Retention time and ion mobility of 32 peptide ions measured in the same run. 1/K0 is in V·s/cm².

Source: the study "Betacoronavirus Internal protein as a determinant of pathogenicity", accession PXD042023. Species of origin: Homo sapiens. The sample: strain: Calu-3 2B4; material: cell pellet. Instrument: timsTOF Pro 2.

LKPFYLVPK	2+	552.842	31.9	0.906
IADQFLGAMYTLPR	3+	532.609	46.8	0.861
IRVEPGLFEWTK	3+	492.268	40.0	0.774
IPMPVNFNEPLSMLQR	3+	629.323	50.6	0.885
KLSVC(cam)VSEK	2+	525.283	13.5	0.882
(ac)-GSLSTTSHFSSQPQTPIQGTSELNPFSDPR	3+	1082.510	36.2	1.249
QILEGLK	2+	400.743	27.2	0.784
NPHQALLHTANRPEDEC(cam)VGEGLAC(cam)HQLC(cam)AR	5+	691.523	25.9	0.965
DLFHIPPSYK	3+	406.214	39.0	0.761
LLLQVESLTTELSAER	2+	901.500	48.3	1.146
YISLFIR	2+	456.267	40.7	0.810
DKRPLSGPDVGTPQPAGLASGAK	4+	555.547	26.7	0.890
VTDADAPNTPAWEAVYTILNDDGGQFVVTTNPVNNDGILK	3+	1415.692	57.1	1.261
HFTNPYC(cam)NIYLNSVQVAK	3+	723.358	38.4	1.016
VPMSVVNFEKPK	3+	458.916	29.0	0.782
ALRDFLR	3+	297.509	25.4	0.688
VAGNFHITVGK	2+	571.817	22.9	0.888
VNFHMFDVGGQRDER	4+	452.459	30.6	0.798
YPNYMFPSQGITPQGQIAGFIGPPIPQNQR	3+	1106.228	50.9	1.114
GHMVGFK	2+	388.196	10.0	0.750
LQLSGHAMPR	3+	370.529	18.7	0.746
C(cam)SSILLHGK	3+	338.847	13.5	0.706
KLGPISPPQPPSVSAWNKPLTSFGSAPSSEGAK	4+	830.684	41.5	1.068
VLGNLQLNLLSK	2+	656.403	43.8	0.988
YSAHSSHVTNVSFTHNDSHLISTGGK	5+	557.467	20.4	0.888
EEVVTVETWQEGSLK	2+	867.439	38.1	1.095
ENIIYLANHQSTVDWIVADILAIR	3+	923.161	56.9	1.158
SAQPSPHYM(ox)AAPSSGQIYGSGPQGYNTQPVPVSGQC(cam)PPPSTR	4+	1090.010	33.0	1.049
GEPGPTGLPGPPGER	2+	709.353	27.8	0.976
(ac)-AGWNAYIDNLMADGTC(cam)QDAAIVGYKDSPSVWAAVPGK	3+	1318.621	55.1	1.273
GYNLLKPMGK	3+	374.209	25.9	0.762
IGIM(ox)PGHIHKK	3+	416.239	8.7	0.723